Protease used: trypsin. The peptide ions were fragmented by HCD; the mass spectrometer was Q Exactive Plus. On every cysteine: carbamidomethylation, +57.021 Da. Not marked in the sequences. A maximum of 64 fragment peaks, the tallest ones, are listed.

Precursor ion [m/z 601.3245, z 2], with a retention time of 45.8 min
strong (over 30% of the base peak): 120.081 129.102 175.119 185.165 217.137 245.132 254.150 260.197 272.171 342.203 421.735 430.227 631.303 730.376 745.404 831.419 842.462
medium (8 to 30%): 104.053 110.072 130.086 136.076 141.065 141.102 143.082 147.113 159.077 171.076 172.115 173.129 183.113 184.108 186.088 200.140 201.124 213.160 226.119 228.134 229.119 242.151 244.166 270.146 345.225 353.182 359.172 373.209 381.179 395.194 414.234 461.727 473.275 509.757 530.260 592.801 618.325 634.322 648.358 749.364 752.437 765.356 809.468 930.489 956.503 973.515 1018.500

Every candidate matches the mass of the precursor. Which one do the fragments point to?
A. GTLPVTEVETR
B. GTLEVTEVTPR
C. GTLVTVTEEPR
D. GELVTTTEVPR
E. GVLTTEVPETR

C fits best. How many b and y ions does each candidate match? 3 for A, 5 for B, 8 for C, 4 for D and 3 for E.

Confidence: almost certain, 99%
Peak identities: {"b2-H2O": 141.065, "b2": 159.077, "y1": 175.119, "a3": 244.166, "b3-H2O": 254.150, "y2": 272.171, "y4": 530.260, "precursor-NH3++": 592.801, "y5": 631.303, "y6": 730.376, "y7": 831.419, "b9": 930.489}